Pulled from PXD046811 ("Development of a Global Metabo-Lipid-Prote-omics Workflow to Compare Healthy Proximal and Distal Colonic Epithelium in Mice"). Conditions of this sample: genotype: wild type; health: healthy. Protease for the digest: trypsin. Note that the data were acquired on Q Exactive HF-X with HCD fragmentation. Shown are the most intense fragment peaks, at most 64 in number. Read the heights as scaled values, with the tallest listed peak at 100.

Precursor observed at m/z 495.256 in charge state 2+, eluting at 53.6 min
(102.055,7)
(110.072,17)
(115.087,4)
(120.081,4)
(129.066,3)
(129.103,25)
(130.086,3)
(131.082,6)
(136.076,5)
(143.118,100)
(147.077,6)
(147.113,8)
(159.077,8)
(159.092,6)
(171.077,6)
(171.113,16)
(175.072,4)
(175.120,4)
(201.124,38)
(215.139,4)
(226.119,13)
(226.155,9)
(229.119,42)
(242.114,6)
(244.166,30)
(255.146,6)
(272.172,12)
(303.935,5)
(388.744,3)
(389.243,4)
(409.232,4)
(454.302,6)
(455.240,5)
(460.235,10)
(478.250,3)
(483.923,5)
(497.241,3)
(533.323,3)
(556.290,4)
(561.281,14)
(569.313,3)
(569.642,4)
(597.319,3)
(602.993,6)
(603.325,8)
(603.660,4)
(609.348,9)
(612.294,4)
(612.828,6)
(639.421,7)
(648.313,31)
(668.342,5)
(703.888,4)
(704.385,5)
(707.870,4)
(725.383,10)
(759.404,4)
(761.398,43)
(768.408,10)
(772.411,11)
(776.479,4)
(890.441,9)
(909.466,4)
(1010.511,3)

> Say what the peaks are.
102.055: imm. E
175.120: y1
201.124: a2
229.119: b2
255.146: y2-17
272.172: y2
460.235: y4
561.281: y5
648.313: y6
761.398: y7
890.441: y8

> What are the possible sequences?
VELSTGMPR - 0.90